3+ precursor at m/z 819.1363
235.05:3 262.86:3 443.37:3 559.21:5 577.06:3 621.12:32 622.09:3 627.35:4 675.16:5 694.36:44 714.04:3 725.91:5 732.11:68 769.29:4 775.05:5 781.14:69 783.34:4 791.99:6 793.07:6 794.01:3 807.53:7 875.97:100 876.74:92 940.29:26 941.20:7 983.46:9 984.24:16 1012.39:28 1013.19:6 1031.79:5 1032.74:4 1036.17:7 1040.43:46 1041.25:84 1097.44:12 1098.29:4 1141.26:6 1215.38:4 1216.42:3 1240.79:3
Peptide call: DFLGGSKPNLADLAVFGVLRPIR, 90%
Mods: none
Bond coverage: 11 of 22
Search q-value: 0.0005
Taxon: Oryza sativa
Neutral mass: 2454.387 Da
Identified fragments: y11 (1240.79); y11^2 (621.12); y13^2 (714.04); y16^2 (875.97); y17^2 (940.29); y18^2 (983.46); y19^2 (1012.39); y19^3 (675.16); y20^2 (1040.43); y20^3 (694.36); y21^2 (1097.44); y21^3 (732.11); y22^3 (781.14); b6 (577.06); b20^2 (1036.17); b22^2 (1141.26); y20-H2O^2 (1031.79); b6-H2O (559.21); a2 (235.05)

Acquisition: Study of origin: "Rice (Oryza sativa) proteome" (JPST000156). Species sampled: Oryza sativa. The digestion used trypsin. Note that the instrument was LTQ Orbitrap. Fragments were measured at unit resolution, so match them within 0.5 m/z.